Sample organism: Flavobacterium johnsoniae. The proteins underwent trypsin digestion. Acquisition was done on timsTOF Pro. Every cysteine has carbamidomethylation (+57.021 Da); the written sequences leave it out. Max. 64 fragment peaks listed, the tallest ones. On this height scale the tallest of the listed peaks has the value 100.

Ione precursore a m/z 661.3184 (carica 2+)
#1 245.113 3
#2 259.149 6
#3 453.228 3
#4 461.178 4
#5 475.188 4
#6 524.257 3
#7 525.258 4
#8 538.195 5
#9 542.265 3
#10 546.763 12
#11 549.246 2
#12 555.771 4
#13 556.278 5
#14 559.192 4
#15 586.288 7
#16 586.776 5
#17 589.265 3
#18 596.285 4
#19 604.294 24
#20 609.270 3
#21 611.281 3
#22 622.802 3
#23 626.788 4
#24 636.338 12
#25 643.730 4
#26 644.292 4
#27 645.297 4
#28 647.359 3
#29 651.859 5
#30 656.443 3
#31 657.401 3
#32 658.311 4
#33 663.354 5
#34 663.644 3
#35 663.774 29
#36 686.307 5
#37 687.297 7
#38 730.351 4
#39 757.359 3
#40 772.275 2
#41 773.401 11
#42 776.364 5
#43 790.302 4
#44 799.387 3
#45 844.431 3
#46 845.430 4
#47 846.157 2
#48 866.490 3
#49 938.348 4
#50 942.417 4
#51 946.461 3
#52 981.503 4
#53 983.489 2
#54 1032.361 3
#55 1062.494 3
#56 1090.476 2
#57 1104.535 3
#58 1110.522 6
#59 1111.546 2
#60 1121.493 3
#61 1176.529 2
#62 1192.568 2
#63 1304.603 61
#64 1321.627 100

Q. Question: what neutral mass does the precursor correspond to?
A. Evaluating 2 × (m/z − 1.00728) gives 1320.622 Da.

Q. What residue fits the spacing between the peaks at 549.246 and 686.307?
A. Taking the difference yields 137.061, in agreement with histidine (H), residue mass 137.059.

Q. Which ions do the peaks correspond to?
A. 636.34 -> y5, 773.40 -> y6, 844.43 -> y7, 981.50 -> y8, 1110.52 -> y9, 555.77 -> y9^2, 604.29 -> y10^2, 549.25 -> b5, 686.31 -> b6, 799.39 -> b7, 946.46 -> b8, 245.11 -> y2-NH3, 546.76 -> y9-H2O^2, 461.18 -> b4-NH3, 658.31 -> a6, 1321.63 -> parent

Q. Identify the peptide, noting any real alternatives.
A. NPEHAHLFNDK (very strong)

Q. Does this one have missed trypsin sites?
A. Zero.

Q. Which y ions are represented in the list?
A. y5, y6, y7, y8, y9 and y10.